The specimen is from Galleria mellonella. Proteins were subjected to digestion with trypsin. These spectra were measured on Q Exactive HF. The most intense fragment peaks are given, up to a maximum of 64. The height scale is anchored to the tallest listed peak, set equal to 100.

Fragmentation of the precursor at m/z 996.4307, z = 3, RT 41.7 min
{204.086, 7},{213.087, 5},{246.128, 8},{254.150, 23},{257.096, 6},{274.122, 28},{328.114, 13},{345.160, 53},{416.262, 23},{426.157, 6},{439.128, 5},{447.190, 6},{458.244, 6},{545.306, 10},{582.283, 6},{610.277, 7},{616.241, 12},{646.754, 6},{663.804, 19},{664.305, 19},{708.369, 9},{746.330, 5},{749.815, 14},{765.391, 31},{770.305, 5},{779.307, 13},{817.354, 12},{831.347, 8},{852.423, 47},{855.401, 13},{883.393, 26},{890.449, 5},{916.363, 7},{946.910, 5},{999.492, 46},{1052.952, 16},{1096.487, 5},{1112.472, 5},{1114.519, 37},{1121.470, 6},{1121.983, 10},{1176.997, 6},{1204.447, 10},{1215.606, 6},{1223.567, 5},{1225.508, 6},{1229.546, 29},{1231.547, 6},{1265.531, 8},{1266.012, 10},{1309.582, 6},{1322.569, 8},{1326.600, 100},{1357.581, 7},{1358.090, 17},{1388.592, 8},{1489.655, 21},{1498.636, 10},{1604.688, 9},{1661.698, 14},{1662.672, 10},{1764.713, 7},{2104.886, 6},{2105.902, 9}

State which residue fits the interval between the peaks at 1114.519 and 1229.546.
For a gap of 115.027, the match is aspartate (D), with residue mass 115.027.

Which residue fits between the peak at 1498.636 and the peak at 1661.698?
Here the gap is 163.062, a match for tyrosine (Y) with its residue mass of 163.063.

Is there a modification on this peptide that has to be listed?
The answer is yes: carbamidomethylation on C2, carbamidomethylation on C5 and carbamidomethylation on C11.

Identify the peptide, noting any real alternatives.
LC(+57.02)ALC(+57.02)QHPDKC(+57.02)DYPDDFSGYEGALR
Estimated probability: 99%

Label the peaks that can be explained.
416.262 is y4; 545.306 is y5; 708.369 is y6; 765.391 is y7; 852.423 is y8; 999.492 is y9; 1114.519 is y10; 1229.546 is y11; 1326.600 is y12; 663.804 is y12++; 1489.655 is y13; 1604.688 is y14; 1764.713 is y15; 946.910 is y16++; 2104.886 is y18; 1052.952 is y18++; 1265.531 is y21++; 1357.581 is y23++; 274.122 is b2; 345.160 is b3; 458.244 is b4; 746.330 is b6; 883.393 is b7; 1223.567 is b10; 1498.636 is b12; 749.815 is b12++; 1661.698 is b13; 831.347 is b13++; 1309.582 is y12-NH3; 1112.472 is y19-H2O++; 1176.997 is y20-NH3++; 246.128 is a2; 855.401 is a7; 213.087 is internal-PD; 328.114 is internal-PDD; 426.157 is internal-C(+57.02)QH; 439.128 is internal-C(+57.02)DY; 616.241 is internal-PDKC(+57.02)D; 779.307 is internal-PDKC(+57.02)DY; 664.305 is y12++ M+1; 1358.090 is y23++ M+1; 2105.902 is y18 M+1

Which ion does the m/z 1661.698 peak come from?
The identity of the m/z 1661.698 peak is b13: the first 13 residues (LCALCQHPDKCDY), charge 1+.